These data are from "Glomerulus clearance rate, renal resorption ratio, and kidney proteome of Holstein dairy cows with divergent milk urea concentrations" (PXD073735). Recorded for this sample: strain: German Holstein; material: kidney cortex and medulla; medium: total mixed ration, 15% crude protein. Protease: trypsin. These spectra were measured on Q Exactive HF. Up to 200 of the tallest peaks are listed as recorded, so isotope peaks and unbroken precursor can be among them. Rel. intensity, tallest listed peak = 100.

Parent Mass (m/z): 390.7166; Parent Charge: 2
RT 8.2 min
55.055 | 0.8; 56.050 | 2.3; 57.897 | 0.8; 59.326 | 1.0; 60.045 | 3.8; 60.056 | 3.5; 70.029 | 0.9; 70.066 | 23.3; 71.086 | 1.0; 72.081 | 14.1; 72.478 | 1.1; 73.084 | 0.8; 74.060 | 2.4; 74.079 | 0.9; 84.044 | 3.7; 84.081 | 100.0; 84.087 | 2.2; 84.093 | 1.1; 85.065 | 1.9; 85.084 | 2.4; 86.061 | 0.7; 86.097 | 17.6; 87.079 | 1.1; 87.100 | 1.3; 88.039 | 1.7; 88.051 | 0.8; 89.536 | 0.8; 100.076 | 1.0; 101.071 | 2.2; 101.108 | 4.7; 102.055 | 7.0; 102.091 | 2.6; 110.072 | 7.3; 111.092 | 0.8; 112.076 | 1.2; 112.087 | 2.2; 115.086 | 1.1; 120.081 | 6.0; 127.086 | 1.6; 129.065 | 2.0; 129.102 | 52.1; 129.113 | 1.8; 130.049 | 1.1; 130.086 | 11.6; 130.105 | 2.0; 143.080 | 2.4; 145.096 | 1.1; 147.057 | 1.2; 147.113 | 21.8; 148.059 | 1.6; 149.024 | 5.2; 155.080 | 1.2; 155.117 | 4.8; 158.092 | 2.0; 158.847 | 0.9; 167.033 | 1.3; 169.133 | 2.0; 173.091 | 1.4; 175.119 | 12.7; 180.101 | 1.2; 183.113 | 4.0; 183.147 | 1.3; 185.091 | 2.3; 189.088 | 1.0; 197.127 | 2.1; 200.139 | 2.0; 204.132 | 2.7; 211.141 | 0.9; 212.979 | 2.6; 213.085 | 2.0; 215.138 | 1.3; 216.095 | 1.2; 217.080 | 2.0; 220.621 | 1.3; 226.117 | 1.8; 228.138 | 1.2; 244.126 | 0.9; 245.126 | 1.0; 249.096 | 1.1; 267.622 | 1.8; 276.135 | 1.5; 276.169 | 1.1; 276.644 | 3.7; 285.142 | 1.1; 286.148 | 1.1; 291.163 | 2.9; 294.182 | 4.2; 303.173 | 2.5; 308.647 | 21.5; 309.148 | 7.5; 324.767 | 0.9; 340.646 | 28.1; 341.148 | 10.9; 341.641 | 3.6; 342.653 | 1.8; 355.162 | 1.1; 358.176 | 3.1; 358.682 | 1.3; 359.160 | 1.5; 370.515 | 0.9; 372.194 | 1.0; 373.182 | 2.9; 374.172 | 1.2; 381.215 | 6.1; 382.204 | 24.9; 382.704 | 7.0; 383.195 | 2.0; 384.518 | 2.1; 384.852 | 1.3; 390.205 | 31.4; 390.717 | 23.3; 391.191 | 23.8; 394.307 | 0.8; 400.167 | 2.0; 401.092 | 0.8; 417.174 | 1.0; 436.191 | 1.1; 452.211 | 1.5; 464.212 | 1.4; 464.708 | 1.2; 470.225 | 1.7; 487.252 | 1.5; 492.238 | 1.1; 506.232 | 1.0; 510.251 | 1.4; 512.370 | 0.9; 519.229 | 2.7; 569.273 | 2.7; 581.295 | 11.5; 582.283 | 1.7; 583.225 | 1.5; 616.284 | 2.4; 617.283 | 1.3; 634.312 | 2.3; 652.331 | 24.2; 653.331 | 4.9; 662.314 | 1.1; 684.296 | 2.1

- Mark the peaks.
  147.113 y1; 294.182 y2; 381.215 y3; 510.251 y4; 581.295 y5; 652.331 y6; 200.139 b2; 487.252 b5; 244.126 b5++; 634.312 b6; 129.102 y1-H2O; 130.086 y1-NH3; 276.169 y2-H2O; 492.238 y4-H2O; 183.113 b2-NH3; 383.195 b4-NH3; 470.225 b5-NH3; 101.108 a1; 382.204 precursor-NH3++; 390.717 precursor++; 60.045 imm(S); 84.044 imm(E-H2O); 84.081 imm(K-NH3); 102.055 imm(E); 120.081 imm(F); 382.704 precursor-NH3++ 13C; 653.331 y6 13C

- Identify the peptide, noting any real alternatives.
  {"KAAESFK": "firm"}

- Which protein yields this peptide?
  Protein disulfide-isomerase (P4HB, P05307), residues 279 to 285.